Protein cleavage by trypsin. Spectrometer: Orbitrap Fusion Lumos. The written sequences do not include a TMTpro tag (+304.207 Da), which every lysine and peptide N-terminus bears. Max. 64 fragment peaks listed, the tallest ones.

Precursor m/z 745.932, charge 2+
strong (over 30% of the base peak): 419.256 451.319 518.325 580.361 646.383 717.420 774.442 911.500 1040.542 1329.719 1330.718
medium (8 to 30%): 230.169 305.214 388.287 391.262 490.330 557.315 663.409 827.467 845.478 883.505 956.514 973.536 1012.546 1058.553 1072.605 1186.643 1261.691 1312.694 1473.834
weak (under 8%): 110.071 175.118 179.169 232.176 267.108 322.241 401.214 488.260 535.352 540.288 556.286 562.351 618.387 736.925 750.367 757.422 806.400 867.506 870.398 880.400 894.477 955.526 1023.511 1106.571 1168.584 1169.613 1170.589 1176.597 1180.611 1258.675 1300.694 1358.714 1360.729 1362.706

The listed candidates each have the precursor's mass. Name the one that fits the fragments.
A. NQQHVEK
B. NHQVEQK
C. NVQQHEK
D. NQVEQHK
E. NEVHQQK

C, which is NVQQHEK. Matches among the b and y ions: 6 for A, 4 for B, 12 for C, 6 for D and 4 for E.

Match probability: 99%
Labelled peaks:
m/z 451.32: y1
m/z 580.36: y2
m/z 717.42: y3
m/z 845.48: y4
m/z 973.54: y5
m/z 1072.61: y6
m/z 419.26: b1
m/z 518.33: b2
m/z 646.38: b3
m/z 774.44: b4
m/z 911.50: b5
m/z 1040.54: b6
m/z 562.35: y2-H2O
m/z 827.47: y4-H2O
m/z 955.53: y5-H2O
m/z 956.51: y5-NH3
m/z 894.48: b5-NH3
m/z 1023.51: b6-NH3
m/z 391.26: a1
m/z 490.33: a2
m/z 618.39: a3
m/z 883.51: a5
m/z 1012.55: a6
m/z 736.93: parent-H2O++
m/z 267.11: int. HE
m/z 110.07: immonium H
m/z 305.21: whole tag